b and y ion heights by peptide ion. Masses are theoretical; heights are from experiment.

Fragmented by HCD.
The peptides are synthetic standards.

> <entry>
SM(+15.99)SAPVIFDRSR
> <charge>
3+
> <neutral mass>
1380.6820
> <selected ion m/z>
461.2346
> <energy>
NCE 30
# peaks
175.12; 6.0 <y1+>
209.63; 5.0 <y3++>
235.07; 11.0 <b2+>
262.15; 4.0 <y2+>
322.11; 5.0 <b3+>
397.22; 4.0 <y6++>
418.25; 9.0 <y3+>
446.75; 4.0 <y7++>
495.28; 83.0 <y8++>
530.80; 16.0 <y9++>
560.78; 3.0 <b10++>
574.31; 100.0 <y10++>
647.83; 1.0 <y11++>
680.35; 2.0 <y5+>
$$$$

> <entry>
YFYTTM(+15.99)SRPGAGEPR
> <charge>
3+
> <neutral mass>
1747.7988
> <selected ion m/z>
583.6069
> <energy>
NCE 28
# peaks
272.17; 14.0 <y2+>
311.14; 18.0 <b2+>
463.74; 3.0 <y9++>
474.20; 2.0 <b3+>
537.26; 4.0 <y10++>
575.25; 2.0 <b4+>
587.79; 13.0 <y11++>
638.31; 36.0 <y12++>
683.35; 3.0 <y7+>
719.84; 100.0 <y13++>
793.38; 17.0 <y14++>
$$$$

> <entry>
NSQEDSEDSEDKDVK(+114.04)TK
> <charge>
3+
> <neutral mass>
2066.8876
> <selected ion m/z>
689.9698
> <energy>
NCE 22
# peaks
202.08; 24.0 <b2+>
248.16; 1.0 <y2+>
330.14; 11.0 <b3+>
416.75; 1.0 <y6++>
459.18; 9.0 <b4+>
490.30; 1.0 <y3+>
574.21; 2.0 <b5+>
582.30; 6.0 <y9++>
589.37; 2.0 <y4+>
639.81; 6.0 <y10++>
704.33; 5.0 <y11++>
740.27; 2.0 <b13++>
747.85; 17.0 <y12++>
805.36; 48.0 <y13++>
869.88; 100.0 <y14++>
905.31; 1.0 <b8+>
933.91; 72.0 <y15++>
977.43; 10.0 <y16++>
$$$$

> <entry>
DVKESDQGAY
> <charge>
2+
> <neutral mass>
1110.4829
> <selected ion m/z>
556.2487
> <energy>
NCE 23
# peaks
182.08; 100.0 <y1+>
215.10; 21.0 <b2+>
253.12; 16.0 <y2+>
310.14; 22.0 <y3+>
343.20; 3.0 <b3+>
401.68; 7.0 <b7++>
430.19; 39.0 <b8++>
438.20; 2.0 <y4+>
465.71; 39.0 <b9++>
472.24; 7.0 <b4+>
553.23; 9.0 <y5+>
559.27; 10.0 <b5+>
640.26; 6.0 <y6+>
674.30; 4.0 <b6+>
769.30; 7.0 <y7+>
802.36; 31.0 <b7+>
859.38; 32.0 <b8+>
897.39; 39.0 <y8+>
930.42; 69.0 <b9+>
$$$$

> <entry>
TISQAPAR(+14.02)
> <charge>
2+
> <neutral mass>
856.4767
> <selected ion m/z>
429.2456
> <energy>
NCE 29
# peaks
189.13; 4.0 <y1+>
215.14; 14.0 <b2+>
302.17; 1.0 <b3+>
322.18; 1.0 <y6++>
357.22; 14.0 <y3+>
428.26; 20.0 <y4+>
556.32; 9.0 <y5+>
643.35; 100.0 <y6+>
$$$$

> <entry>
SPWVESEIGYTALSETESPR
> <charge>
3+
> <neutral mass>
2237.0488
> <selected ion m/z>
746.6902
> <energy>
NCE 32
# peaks
175.12; 81.8 <y1+>
185.09; 18.2 <b2+>
272.17; 27.3 <y2+>
359.20; 36.4 <y3+>
371.17; 27.3 <b3+>
470.24; 18.2 <b4+>
495.25; 9.1 <y9++>
589.29; 27.3 <y5+>
599.28; 18.2 <b5+>
718.34; 36.4 <y6+>
805.37; 100.0 <y7+>
815.36; 36.4 <b7+>
918.45; 54.5 <y8+>
928.44; 36.4 <b8+>
985.46; 45.5 <b9+>
989.49; 36.4 <y9+>
1090.54; 9.1 <y10+>
1148.53; 18.2 <b10+>
$$$$

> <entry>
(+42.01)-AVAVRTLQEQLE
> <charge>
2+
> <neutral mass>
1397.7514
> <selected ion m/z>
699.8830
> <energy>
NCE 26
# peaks
148.06; 18.0 <y1+>
213.12; 26.0 <b2+>
261.14; 74.0 <y2+>
284.16; 40.0 <b3+>
377.23; 3.0 <b7++>
383.23; 16.0 <b4+>
389.20; 14.0 <y3+>
441.26; 14.0 <b8++>
505.79; 35.0 <b9++>
518.25; 14.0 <y4+>
539.33; 26.0 <b5+>
569.81; 24.0 <b10++>
593.82; 1.0 <y10++>
626.36; 51.0 <b11++>
640.38; 10.0 <b6+>
643.36; 1.0 <y11++>
646.30; 12.0 <y5+>
753.46; 64.0 <b7+>
759.39; 2.0 <y6+>
860.44; 4.0 <y7+>
881.52; 90.0 <b8+>
1010.56; 38.0 <b9+>
1016.54; 11.0 <y8+>
1115.61; 6.0 <y9+>
1138.62; 100.0 <b10+>
1186.64; 4.0 <y10+>
1251.71; 6.0 <b11+>
$$$$

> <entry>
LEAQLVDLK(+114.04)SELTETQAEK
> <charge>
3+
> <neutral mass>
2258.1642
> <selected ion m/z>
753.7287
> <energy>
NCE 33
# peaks
147.11; 15.0 <y1+>
243.13; 100.0 <b2+>
276.16; 9.0 <y2+>
314.17; 34.0 <b3+>
347.19; 20.0 <y3+>
442.23; 28.0 <b4+>
475.25; 13.0 <y4+>
555.31; 15.0 <b5+>
576.30; 38.0 <y5+>
654.38; 7.0 <b6+>
689.35; 21.0 <y11++>
705.34; 31.0 <y6+>
745.89; 11.0 <y12++>
769.41; 7.0 <b7+>
803.40; 16.0 <y13++>
806.39; 71.0 <y7+>
852.94; 9.0 <y14++>
882.49; 9.0 <b8+>
909.48; 7.0 <y15++>
919.47; 45.0 <y8+>
1009.03; 6.0 <y17++>
1048.52; 30.0 <y9+>
1135.55; 88.0 <y10+>
1377.69; 20.0 <y11+>
1490.77; 5.0 <y12+>
1605.80; 17.0 <y13+>
1704.86; 3.0 <y14+>
$$$$

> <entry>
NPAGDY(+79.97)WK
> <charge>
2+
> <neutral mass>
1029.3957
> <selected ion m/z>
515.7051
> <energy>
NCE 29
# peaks
147.11; 16.0 <y1+>
212.10; 22.0 <b2+>
283.14; 7.0 <b3+>
333.19; 7.0 <y2+>
410.16; 2.0 <y6++>
458.68; 100.0 <y7++>
576.22; 21.0 <y3+>
691.25; 11.0 <y4+>
748.27; 91.0 <y5+>
819.31; 46.0 <y6+>
916.36; 8.0 <y7+>
$$$$

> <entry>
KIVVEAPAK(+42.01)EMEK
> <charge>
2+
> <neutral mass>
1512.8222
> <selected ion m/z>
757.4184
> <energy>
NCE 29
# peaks
147.11; 6.0 <y1+>
242.19; 15.0 <b2+>
276.16; 5.0 <y2+>
341.25; 23.0 <b3+>
407.20; 8.0 <y3+>
437.72; 2.0 <y7++>
440.32; 15.0 <b4+>
489.80; 1.0 <b9++>
536.24; 10.0 <y4+>
554.32; 2.0 <b10++>
569.37; 13.0 <b5+>
640.40; 21.0 <b6+>
706.34; 7.0 <y5+>
777.38; 3.0 <y6+>
808.49; 2.0 <b8+>
874.43; 100.0 <y7+>
945.47; 60.0 <y8+>
978.60; 2.0 <b9+>
1074.51; 70.0 <y9+>
1107.64; 5.0 <b10+>
1173.58; 71.0 <y10+>
1238.68; 2.0 <b11+>
1272.65; 96.0 <y11+>
1367.72; 6.0 <b12+>
1385.73; 18.0 <y12+>
$$$$

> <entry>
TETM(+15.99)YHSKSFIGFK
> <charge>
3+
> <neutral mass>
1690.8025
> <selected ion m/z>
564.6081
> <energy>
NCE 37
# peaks
147.11; 100.0 <y1+>
231.10; 61.8 <b2+>
294.18; 40.0 <y2+>
351.20; 70.9 <y3+>
464.29; 27.3 <y4+>
525.79; 43.6 <y9++>
607.32; 27.3 <y10++>
611.36; 27.3 <y5+>
680.84; 9.1 <y11++>
698.39; 49.1 <y6+>
731.36; 30.9 <y12++>
795.88; 7.3 <y13++>
826.48; 23.6 <y7+>
913.51; 78.2 <y8+>
1050.57; 32.7 <y9+>
1213.64; 9.1 <y10+>
$$$$

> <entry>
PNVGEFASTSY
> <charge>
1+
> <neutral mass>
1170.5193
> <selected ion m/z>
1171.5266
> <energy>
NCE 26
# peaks
212.10; 24.0 <b2+>
269.11; 4.0 <y2+>
311.17; 45.0 <b3+>
368.19; 13.0 <b4+>
370.16; 3.0 <y3+>
457.19; 6.0 <y4+>
497.24; 82.0 <b5+>
528.23; 6.0 <y5+>
644.30; 84.0 <b6+>
675.30; 20.0 <y6+>
715.34; 100.0 <b7+>
802.37; 49.0 <b8+>
804.34; 6.0 <y7+>
861.36; 13.0 <y8+>
903.42; 35.0 <b9+>
960.43; 16.0 <y9+>
990.45; 29.0 <b10+>
1074.47; 4.0 <y10+>
$$$$

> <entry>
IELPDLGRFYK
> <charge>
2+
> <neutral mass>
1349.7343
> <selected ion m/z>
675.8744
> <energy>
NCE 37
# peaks
147.11; 6.0 <y1+>
243.13; 100.0 <b2+>
310.18; 3.0 <y2+>
356.22; 3.0 <b3+>
392.23; 6.0 <y6++>
449.74; 3.0 <y7++>
457.24; 2.0 <y3+>
498.27; 41.0 <y8++>
554.81; 6.0 <y9++>
613.35; 1.0 <y4+>
670.37; 12.0 <y5+>
783.45; 52.0 <y6+>
898.48; 24.0 <y7+>
995.53; 77.0 <y8+>
1108.61; 14.0 <y9+>
1237.66; 5.0 <y10+>
$$$$

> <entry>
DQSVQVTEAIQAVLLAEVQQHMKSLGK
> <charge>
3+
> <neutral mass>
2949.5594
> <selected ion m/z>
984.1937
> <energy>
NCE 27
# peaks
147.11; 4.4 <y1+>
159.11; 3.3 <y3++>
204.13; 2.2 <y2+>
244.09; 56.1 <b2+>
317.22; 2.2 <y3+>
331.12; 31.9 <b3+>
404.25; 8.8 <y4+>
430.19; 9.9 <b4+>
532.35; 5.5 <y5+>
558.25; 9.9 <b5+>
642.84; 2.2 <y11++>
657.32; 13.2 <b6+>
663.39; 4.4 <y6+>
678.36; 2.2 <y12++>
734.90; 1.1 <y13++>
791.44; 3.3 <y14++>
800.44; 4.4 <y7+>
840.98; 4.4 <y15++>
876.50; 5.5 <y16++>
887.41; 2.2 <b8+>
928.50; 4.4 <y8+>
940.52; 15.4 <y17++>
997.07; 15.4 <y18++>
1032.59; 20.9 <y19++>
1056.56; 5.5 <y9+>
1097.11; 26.4 <y20++>
1147.63; 100.0 <y21++>
1155.63; 7.7 <y10+>
1197.16; 58.3 <y22++>
1261.19; 84.6 <y23++>
1274.17; 2.2 <b23++>
1284.67; 12.1 <y11+>
1310.73; 16.5 <y24++>
1317.68; 2.2 <b24++>
1354.24; 19.8 <y25++>
1355.71; 17.6 <y12+>
1369.70; 2.2 <b13+>
1468.79; 12.1 <y13+>
1581.88; 11.0 <y14+>
1680.95; 6.6 <y15+>
1751.98; 4.4 <y16+>
1880.04; 2.2 <y17+>
$$$$